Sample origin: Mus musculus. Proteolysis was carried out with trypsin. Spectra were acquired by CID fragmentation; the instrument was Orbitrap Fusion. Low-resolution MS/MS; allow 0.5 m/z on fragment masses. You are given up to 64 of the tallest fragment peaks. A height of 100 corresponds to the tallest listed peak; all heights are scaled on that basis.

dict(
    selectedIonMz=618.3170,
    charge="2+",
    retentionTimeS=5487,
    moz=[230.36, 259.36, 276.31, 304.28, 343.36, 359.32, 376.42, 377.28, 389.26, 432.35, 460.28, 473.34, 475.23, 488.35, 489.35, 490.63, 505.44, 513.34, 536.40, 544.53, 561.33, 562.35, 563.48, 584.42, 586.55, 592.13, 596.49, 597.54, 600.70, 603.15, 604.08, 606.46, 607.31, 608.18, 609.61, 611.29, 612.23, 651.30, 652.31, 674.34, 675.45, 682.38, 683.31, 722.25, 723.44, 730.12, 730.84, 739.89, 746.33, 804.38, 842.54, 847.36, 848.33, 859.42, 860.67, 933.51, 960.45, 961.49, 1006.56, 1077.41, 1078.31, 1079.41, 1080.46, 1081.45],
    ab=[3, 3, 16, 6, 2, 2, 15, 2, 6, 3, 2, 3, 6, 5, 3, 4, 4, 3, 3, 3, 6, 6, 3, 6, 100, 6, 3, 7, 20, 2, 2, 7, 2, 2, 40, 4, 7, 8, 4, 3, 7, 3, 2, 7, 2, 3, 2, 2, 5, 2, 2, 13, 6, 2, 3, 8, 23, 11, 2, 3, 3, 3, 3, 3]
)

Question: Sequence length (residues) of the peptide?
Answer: 10 residues.

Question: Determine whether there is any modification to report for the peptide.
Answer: The answer is no.

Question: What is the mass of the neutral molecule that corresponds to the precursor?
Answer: Neutral mass: 1234.619 Da; formula: (m/z − 1.00728) × 2.

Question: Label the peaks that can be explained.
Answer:
| m/z | ion |
|---|---|
| 276.31 | b2+ |
| 359.32 | y3+ |
| 389.26 | b3+ |
| 473.34 | b4-NH3+ |
| 488.35 | y4+ |
| 609.61 | p-H2O++ |
| 746.33 | y6+ |
| 847.36 | y7+ |
| 848.33 | y7+ M+1 |
| 859.42 | b7-H2O+ |
| 960.45 | y8+ |
| 961.49 | y8+ M+1 |

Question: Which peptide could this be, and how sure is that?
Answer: FQLTEEEALR [almost certain, 99%]

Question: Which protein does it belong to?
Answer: Deoxyribonuclease-1-like 1 (Dnase1l1, Q9D7J6), residues 268 to 277.

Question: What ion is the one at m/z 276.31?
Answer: The identity of the m/z 276.31 peak is b2+: the first 2 residues (FQ), charge 1+.